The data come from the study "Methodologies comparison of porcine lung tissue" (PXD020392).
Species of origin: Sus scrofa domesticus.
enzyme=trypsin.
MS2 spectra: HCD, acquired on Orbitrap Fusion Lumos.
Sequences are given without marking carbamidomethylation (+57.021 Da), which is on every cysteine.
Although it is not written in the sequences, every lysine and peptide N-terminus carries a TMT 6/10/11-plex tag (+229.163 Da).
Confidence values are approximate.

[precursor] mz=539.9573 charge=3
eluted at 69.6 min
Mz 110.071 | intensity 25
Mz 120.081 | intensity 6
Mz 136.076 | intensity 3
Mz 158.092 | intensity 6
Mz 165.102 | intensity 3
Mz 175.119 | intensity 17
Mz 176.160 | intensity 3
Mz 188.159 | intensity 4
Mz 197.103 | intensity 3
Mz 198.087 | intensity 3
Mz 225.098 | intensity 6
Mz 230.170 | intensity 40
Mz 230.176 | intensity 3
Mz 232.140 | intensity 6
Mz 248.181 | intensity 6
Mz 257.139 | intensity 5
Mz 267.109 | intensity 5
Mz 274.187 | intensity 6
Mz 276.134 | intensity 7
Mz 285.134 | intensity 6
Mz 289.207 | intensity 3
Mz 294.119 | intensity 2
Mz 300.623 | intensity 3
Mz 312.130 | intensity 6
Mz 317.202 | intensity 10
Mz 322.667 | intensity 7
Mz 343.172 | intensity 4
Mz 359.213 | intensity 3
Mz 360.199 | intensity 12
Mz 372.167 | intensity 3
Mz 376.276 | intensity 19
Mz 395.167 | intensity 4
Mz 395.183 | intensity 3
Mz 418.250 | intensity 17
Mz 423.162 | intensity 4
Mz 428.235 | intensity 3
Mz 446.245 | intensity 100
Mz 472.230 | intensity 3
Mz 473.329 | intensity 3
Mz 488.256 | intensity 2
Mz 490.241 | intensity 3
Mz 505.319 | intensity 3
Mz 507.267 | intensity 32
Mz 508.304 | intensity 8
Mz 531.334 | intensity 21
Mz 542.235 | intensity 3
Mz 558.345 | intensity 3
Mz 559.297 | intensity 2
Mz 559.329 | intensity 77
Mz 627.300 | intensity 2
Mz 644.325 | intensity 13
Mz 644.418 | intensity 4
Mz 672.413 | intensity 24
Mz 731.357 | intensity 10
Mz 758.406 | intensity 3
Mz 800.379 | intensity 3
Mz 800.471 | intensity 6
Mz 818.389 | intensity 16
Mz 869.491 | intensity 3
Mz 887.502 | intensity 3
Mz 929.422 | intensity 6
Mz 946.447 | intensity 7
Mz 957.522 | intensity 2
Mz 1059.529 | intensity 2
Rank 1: SEIIQSSHFQGR
Assignment confidence: very strong, 99%
Mods: only the fixed ones; Monoisotopic mass: 1616.8474 Da; Mass error: +1.7 ppm; Explained intensity: 84%; Bonds covered: 11 of 11; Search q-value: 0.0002
Explained peaks: 110.071 -> imm(H), 120.081 -> imm(F), 158.092 -> y1-NH3+, 175.119 -> y1+, 197.103 -> SH-CO internal, 225.098 -> SH internal, 230.170 -> intact tag, 232.140 -> y2+, 257.139 -> HF-CO internal, 276.134 -> FQ internal, 285.134 -> HF internal, 289.207 -> a1+, 294.119 -> SSH-H2O internal, 312.130 -> SSH internal, 317.202 -> b1+, 322.667 -> y5++, 343.172 -> y3-NH3+, 360.199 -> y3+, 372.167 -> SHF internal, 418.250 -> a2+, 428.235 -> b2-H2O+, 446.245 -> b2+, 490.241 -> y4-NH3+, 507.267 -> y4+, 531.334 -> a3+, 559.329 -> b3+, 627.300 -> y5-NH3+, 644.325 -> y5+, 644.418 -> a4+, 672.413 -> b4+, 731.357 -> y6+, 800.379 -> y7-H2O+, 800.471 -> b5+, 818.389 -> y7+, 869.491 -> b6-H2O+, 887.502 -> b6+, 929.422 -> y8-NH3+, 946.447 -> y8+, 1059.529 -> y9+